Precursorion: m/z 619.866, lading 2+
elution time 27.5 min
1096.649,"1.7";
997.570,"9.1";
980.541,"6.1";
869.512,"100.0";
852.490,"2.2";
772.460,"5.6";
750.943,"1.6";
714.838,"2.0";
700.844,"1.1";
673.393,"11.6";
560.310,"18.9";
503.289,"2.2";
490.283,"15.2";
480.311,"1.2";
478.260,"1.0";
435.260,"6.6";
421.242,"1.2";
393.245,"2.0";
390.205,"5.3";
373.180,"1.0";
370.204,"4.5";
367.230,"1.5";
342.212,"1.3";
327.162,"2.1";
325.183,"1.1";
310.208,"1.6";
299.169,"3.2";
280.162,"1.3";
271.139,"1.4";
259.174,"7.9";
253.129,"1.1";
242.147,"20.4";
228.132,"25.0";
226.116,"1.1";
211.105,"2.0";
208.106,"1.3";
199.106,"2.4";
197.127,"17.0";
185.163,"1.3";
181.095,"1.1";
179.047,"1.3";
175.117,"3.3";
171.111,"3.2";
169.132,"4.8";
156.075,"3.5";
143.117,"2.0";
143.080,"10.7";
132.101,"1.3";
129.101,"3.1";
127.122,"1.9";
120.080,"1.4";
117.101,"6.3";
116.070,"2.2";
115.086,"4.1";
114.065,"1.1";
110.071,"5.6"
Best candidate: AAVQPVIGISQR - 99%
Modified residues: none; Monoisotopic mass: 1237.7143 Da; Bond coverage: 9 of 11; Source protein: Phosphoinositide-3-kinase-interacting protein 1 (PIK3IP1, Q96FE7); Location: 144-155; Protein's organism: Homo sapiens; Neutral mass: 1237.717 Da; Residues whose order the peaks leave open: S10-Q11
Fragment assignments: 869.512 (y8), 228.132 (VQ internal), 242.147 (b3), 560.310 (y5), 197.127 (PV internal), 490.283 (y9-H2O++), 673.393 (y6), 143.080 (b2), 997.570 (y9), 435.260 (y8++), 980.541 (y9-NH3), 772.460 (y7), 390.205 (y3), 169.132 (PV-CO internal), 370.204 (b4), 115.086 (a2), 175.117 (y1), 299.169 (AVQ internal), 171.111 (AV internal), 852.490 (y8-NH3), 503.289 (y4), 143.117 (AV-CO internal), 310.208 (PVI internal), 367.230 (PVIG internal), 342.212 (a4), 480.311 (PVIGI internal), 226.116 (QP internal), 325.183 (VQP internal), 373.180 (y3-NH3)

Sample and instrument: The sample comes from Homo sapiens. Sample conditions: material: urine; clinical group: healthy; extract: endogenous peptide fraction (ultrafiltrate); fraction: fraction 7-9; method: LC-MS/MS, Q Exactive. Fragmentation: HCD.